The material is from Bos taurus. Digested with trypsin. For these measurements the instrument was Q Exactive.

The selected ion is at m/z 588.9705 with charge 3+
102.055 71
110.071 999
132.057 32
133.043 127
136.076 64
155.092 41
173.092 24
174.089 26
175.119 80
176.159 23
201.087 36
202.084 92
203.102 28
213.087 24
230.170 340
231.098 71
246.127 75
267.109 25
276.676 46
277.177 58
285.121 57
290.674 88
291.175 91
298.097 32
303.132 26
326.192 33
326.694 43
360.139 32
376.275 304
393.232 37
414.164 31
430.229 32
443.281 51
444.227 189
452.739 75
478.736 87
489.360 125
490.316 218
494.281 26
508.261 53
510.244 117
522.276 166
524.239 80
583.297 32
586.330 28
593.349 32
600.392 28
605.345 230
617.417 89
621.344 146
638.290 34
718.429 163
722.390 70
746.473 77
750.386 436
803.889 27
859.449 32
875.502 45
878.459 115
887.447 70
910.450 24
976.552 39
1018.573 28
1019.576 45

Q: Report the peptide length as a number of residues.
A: It contains 10 residues.

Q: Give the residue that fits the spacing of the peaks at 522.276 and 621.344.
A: The spacing comes out at 99.068. That corresponds to valine (V), residue mass 99.068.

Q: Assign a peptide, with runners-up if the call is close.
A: [+229.1629]-YEVEHC[+57.0215]LDNK[+229.1629] (confident, 99%)

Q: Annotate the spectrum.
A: 102.055 is immonium E; 110.071 is immonium H; 133.043 is immonium C(cam); 136.076 is immonium Y; 230.170 is cleaved tag; 267.109 is EH internal; 298.097 is HC[+57.0215] internal; 376.275 is y1; 393.232 is b1; 444.227 is b5++; 490.316 is y2; 494.281 is a2; 508.261 is y6++; 522.276 is b2; 524.239 is b6++; 583.297 is p-NH3+++; 593.349 is a3; 605.345 is y3; 621.344 is b3; 638.290 is b8++; 718.429 is y4; 722.390 is a4; 750.386 is b4; 859.449 is a5; 878.459 is y5; 887.447 is b5

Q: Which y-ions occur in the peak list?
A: y1, y2, y3, y4, y5 and y6.

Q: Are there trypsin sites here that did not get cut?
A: Count: 0.